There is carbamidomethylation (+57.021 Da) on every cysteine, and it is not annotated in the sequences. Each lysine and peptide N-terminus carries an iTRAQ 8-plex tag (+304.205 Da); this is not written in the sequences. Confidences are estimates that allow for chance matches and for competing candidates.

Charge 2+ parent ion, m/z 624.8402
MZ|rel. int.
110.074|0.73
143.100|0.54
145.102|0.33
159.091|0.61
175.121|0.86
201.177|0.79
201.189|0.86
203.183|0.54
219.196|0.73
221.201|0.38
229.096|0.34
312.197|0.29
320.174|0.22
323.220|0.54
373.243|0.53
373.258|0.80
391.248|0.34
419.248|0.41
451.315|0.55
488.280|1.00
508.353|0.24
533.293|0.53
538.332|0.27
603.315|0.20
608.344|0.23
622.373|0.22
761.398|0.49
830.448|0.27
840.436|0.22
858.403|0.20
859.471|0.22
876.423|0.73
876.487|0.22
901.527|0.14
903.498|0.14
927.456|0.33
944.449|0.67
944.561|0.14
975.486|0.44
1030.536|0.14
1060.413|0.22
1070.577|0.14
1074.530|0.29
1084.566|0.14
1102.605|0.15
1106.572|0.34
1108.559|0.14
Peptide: NNIDDVVR (very strong, 99%)
Mods: only the fixed ones; Theoretical neutral mass: 1247.6777 Da; Mass error: -9.5 ppm; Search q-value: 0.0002; Protein: Phosphatidylinositol 3,4,5-trisphosphate 3-phosphatase and dual-specificity protein phosphatase PTEN (Pten, O54857); Protein positions: 48-55; Protein's organism: Rattus norvegicus
Fragment annotation: y(1)+ 175.121; y(3)+ 373.258; b(1)+ 419.248; y(4)+ 488.280; b(2)+ 533.293; y(5)+ 603.315; b(4)+ 761.398; y(7)+ 830.448; b(5)-H2O+ 858.403; b(5)+ 876.423; b(6)+ 975.486

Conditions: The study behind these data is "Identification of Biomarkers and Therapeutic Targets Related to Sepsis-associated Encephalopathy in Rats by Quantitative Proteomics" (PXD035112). The sample derives from Rattus norvegicus. Experimental condition: strain: Sprague-Dawley; material: whole brain tissue; time: 24 h after surgery; mixed groups: cecal ligation and puncture sepsis and sham surgery. The proteins had been digested by trypsin. Instrument used: TripleTOF 5600.